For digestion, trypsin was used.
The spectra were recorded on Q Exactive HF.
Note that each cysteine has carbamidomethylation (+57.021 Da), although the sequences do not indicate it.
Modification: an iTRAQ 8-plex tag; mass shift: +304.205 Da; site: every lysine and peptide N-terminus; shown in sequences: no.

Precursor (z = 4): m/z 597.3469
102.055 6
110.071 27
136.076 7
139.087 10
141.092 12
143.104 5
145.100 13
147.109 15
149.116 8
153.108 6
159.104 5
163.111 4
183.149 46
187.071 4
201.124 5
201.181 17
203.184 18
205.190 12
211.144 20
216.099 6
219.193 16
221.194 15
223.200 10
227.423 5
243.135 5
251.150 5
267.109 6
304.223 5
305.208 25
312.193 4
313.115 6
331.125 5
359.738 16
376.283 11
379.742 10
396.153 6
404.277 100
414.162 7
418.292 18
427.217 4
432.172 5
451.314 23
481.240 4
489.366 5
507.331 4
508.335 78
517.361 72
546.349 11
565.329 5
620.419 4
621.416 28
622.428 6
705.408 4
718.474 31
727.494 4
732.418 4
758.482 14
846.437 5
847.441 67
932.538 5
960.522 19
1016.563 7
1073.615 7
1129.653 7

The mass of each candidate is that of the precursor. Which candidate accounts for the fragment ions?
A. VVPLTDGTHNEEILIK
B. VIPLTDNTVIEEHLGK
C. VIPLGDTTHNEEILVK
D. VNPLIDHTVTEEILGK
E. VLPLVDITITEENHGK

Best fit: B

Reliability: high, 99%
Fragment matches:
  451.314 y1 +K
  508.335 y2 +G
  621.416 y3 +L
  758.482 y4 +H
  379.742 y4(2+)
  1016.563 y6 +EE
  1129.653 y7 +I
  565.329 y7(2+)
  404.277 b1 +V
  517.361 b2 +I
  727.494 b4 +PL
  376.283 a1
  489.366 a2
  183.149 int. IP-CO
  201.124 int. TV
  211.144 int. IP
  251.150 int. HL
  331.125 int. TDN
  427.217 int. PLTD
  432.172 int. TDNT
  102.055 E immonium
  110.071 H immonium
  305.208 whole tag
Looks chimeric with: LQGEDILPLGK (3+, m/z 597.70): b2 546.349, y4 718.474, b4 732.418, b5 847.441, b6 960.522